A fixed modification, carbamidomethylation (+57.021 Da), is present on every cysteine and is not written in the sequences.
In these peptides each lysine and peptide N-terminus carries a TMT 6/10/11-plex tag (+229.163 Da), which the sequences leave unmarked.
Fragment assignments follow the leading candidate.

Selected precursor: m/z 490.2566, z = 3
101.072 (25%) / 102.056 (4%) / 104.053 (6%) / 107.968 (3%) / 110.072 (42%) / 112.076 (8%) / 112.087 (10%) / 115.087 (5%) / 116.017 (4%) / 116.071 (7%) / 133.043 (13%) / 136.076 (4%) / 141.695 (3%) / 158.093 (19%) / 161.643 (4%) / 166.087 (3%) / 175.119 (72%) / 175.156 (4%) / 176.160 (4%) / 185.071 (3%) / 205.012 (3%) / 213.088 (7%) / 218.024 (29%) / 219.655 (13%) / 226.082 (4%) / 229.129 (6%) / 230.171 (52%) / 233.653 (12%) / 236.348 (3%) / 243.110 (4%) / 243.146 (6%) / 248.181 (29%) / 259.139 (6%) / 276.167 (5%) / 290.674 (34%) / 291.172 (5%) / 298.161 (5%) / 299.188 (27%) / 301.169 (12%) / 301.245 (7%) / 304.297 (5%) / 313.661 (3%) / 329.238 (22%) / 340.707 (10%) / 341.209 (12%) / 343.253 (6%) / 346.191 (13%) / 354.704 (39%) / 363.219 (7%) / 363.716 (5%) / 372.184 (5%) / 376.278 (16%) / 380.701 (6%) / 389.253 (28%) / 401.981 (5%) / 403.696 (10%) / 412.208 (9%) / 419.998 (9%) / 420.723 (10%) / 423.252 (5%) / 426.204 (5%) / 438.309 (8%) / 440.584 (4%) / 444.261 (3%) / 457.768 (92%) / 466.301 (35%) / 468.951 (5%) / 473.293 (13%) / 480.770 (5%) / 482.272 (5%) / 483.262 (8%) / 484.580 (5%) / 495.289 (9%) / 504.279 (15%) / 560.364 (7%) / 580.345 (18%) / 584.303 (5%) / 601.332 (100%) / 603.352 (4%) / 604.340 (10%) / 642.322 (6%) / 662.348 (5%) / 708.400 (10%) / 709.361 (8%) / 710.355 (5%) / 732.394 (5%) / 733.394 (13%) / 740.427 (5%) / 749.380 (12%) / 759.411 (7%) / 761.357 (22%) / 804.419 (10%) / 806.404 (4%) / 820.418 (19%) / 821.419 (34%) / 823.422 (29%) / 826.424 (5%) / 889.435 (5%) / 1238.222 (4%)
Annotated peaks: 175.12 y1 +R | 276.17 y2 +T | 389.25 y3 +I | 504.28 y4 +D | 601.33 y5 +P | 301.17 y5^2 | 761.36 y6 +C | 329.24 b1 +V | 466.30 b2 +H | 233.65 b2^2 | 580.35 b3 +N | 290.67 b3^2 | 708.40 b4 +Q | 354.70 b4^2 | 158.09 y1-NH3 | 259.14 y2-NH3 | 584.30 y5-NH3 | 346.19 b4-NH3^2 | 426.20 b5-NH3^2 | 301.25 a1 | 484.58 parent-NH3^3 | 213.09 internal PD | 243.11 internal NQ | 101.07 Imm-Q | 110.07 Imm-H | 112.09 Imm-R-NH3 | 133.04 Imm-C(cam) | 230.17 whole tag
Possible sequences: {"VHNQCPDITR": "firm, 99%"}
Mods: only the fixed ones
Molecular formula: C58[13C]4H102N19[15N]O19S
Monoisotopic mass: 1467.7455 Da
Precursor error: +1.7 ppm
Intensity explained: 49%
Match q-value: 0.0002
Source protein: Carboxypeptidase N catalytic chain (Cpn1, Q9EQV8)
Location: 38-47
Stretches of unproven order: none

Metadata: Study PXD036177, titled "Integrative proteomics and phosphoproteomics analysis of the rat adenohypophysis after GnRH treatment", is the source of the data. The biological source of the sample is Rattus norvegicus. Recorded for this sample: material: adenohypophysis; multiplexed conditions: negative control and GnRH (gonadorelin) treated. Proteolysis was carried out with trypsin. Note that the data were acquired on Q Exactive HF with HCD fragmentation.